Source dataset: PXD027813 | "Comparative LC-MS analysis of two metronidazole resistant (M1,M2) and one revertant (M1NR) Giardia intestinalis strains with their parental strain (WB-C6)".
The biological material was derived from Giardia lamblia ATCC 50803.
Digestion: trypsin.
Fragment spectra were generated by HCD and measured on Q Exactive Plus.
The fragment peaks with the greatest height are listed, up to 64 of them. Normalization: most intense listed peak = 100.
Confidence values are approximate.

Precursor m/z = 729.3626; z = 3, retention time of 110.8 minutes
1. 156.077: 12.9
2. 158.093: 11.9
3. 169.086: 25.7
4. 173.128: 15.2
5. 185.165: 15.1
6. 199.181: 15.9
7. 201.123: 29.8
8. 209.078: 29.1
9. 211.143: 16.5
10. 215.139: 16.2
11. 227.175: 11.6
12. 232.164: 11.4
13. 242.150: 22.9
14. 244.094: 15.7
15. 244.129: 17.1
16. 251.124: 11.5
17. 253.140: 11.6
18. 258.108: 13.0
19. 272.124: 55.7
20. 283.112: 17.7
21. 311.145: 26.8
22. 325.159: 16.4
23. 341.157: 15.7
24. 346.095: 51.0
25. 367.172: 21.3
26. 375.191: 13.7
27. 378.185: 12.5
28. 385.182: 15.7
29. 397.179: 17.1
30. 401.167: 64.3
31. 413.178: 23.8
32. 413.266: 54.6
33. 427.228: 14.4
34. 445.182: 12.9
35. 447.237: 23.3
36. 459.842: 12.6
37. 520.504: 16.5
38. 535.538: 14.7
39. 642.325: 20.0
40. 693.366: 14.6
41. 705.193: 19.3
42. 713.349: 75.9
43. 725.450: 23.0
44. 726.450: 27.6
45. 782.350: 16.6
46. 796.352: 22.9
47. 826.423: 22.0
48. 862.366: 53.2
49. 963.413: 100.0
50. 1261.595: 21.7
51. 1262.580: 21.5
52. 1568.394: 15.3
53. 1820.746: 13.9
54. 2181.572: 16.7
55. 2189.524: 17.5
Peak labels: {"a2": 244.129, "b2": 272.124, "b3": 401.167, "y3": 447.237, "b6": 713.349, "b7": 826.423, "y7": 862.366, "y8": 963.413, "y11": 1261.595}
Peptide call: [Carbamidomethyl]-VDELQALVNALTGENDHYK
Posterior probability: 0.35